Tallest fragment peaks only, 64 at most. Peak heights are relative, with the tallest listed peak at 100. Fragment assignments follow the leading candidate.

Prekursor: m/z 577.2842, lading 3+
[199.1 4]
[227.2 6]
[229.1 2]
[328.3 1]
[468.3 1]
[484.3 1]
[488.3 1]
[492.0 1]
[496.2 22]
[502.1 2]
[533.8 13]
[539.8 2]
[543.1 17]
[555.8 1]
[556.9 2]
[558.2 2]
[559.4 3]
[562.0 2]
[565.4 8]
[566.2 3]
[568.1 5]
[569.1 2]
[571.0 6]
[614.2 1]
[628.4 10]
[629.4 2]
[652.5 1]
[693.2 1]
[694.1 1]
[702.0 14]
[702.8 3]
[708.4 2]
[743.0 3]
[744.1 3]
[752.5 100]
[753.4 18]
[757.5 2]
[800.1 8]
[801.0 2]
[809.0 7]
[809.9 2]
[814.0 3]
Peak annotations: 571.0 [y10 2+], 628.4 [y11 2+], 702.0 [y12 2+], 752.5 [y13 2+], 502.1 [y13 3+], 809.0 [y14 2+], 227.2 [b2], 496.2 [y13-H2O 3+], 800.1 [y14-H2O 2+], 199.1 [a2]
Shortlist:
#1 ILTFDGTNTDYEGKR | 0.99
PTMs: none
Monoisotopic mass: 1728.8319 Da
Matched intensity: 62%
Observed mass: 1728.831 Da
Residues the ladder does not order: G6-R15

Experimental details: Organisms in this study: Bathymodiolus thermophilus and Bathymodiolus azoricus. Sample conditions: material: gill tissue. The protease used was trypsin. Fragment tolerance: 0.5 m/z.